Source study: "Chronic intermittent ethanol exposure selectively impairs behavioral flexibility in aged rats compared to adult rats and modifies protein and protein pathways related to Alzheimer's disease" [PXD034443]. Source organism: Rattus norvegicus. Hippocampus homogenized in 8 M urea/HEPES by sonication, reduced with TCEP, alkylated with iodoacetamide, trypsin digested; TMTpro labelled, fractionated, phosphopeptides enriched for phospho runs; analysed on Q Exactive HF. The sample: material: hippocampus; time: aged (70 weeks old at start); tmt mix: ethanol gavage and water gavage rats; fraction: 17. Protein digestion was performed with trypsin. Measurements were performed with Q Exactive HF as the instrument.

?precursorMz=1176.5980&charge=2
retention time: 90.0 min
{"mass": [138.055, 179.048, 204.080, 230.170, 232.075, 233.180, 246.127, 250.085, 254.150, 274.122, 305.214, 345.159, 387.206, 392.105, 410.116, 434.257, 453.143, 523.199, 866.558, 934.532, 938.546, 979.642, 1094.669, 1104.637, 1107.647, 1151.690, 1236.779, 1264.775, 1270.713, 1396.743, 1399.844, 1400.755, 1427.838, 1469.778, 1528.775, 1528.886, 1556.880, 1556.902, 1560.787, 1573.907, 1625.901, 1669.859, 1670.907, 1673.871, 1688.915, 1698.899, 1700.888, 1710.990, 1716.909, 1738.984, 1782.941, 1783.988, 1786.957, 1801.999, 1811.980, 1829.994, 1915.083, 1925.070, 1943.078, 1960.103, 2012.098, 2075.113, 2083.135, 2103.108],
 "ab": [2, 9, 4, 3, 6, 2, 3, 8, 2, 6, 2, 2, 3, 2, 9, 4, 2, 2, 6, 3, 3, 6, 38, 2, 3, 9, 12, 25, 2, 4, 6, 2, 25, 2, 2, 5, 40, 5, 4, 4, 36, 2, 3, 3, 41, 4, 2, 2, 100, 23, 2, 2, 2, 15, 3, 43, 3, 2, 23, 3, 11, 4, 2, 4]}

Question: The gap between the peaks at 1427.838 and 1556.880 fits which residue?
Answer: Gap: 129.042 | Match: glutamate (E) | Residue mass: 129.043

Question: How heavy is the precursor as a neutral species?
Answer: The neutral mass is 2351.181 Da, from (m/z − 1.00728) × 2.

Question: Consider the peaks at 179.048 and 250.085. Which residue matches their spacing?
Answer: The gap amounts to 71.037; the matching residue is alanine (A) at residue mass 71.037.

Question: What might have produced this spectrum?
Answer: (+304.21)-EK(+304.21)LDGLYEC(+57.02)ILC(+57.02)AC(+57.02) 0.99

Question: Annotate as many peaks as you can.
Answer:
179.05  y1
232.08  y2-H2O
246.13  internal C(+57.02)I-CO
250.09  y2
274.12  internal C(+57.02)I
305.21  intact tag
345.16  internal LC(+57.02)A
387.21  internal C(+57.02)IL
392.11  y3-H2O
410.12  y3
434.26  b1
453.14  internal YEC(+57.02)
523.20  y4
866.56  b2
979.64  b3
1094.67  b4
1151.69  b5
1236.78  a6
1264.78  b6
1399.84  a7
1427.84  b7
1528.89  a8
1556.88  b8
1688.92  a9
1698.90  b9-H2O
1716.91  b9
1802.00  a10
1811.98  b10-H2O
1829.99  b10
1915.08  a11
1925.07  b11-H2O
1943.08  b11
2075.11  a12
2103.11  b12